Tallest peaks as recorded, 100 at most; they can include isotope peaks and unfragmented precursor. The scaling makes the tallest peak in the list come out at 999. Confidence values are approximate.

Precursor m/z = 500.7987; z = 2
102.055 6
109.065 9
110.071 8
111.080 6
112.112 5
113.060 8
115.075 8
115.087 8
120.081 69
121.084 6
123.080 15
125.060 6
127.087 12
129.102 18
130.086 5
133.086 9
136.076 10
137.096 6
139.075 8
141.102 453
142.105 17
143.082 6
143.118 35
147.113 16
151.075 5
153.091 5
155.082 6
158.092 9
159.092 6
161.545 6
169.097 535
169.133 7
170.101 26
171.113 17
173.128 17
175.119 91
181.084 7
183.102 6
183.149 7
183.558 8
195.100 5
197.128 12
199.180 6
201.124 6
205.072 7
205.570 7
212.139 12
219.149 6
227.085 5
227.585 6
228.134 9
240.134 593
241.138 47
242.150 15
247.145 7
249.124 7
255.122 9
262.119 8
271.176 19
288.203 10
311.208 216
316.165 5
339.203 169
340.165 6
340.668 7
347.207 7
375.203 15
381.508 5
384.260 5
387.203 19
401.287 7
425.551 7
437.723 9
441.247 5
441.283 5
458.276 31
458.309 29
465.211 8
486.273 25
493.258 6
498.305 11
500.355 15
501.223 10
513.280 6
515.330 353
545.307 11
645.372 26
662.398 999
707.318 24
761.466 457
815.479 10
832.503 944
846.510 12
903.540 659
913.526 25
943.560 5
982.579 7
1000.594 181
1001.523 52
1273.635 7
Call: PAAVFGGLIR
Confidence: 99%
Formula: C47H77N13O11
Monoisotopic mass: 999.5866 Da
Error: -3.7 ppm
Matched intensity: 92%
Cleavages seen: 9 of 9
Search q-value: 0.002
Peptide ends: one end was not made by the enzyme
Order taken from the database: none
Assignments: 175.119 y1, 288.203 y2, 401.287 y3, 458.309 y4, 515.330 y5, 662.398 y6, 761.466 y7, 832.503 y8, 903.540 y9, 169.097 b2, 240.134 b3, 339.203 b4, 486.273 b5, 158.092 y1-NH3, 271.176 y2-NH3, 384.260 y3-NH3, 441.283 y4-NH3, 498.305 y5-NH3, 645.372 y6-NH3, 815.479 y8-NH3, 141.102 a2, 212.139 a3, 311.208 a4, 458.276 a5, 1000.594 p, 115.087 internal AA-CO, 143.082 internal AA, 143.118 internal AV-CO, 171.113 internal AV, 219.149 internal VF-CO, 228.134 internal GGL, 242.150 internal AAV, 247.145 internal VF, 262.119 internal FGG, 375.203 internal AVFG, 120.081 immonium F, 121.084 immonium F 13C, 142.105 a2 13C, 170.101 b2 13C, 241.138 b3 13C

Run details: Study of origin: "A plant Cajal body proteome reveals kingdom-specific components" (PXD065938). The material is from Nicotiana benthamiana. The sample: material: leaf nuclear fractions and isolated Cajal bodies; extract: fluorescence-activated sorted nuclei and particles, crosslink reversed; method: label-free, Orbitrap Exploris 480, top20 HCD; pooled peak list. Protease for the digest: trypsin. Processing: isotope clusters collapsed and converted to charge 1; other peaks left as measured.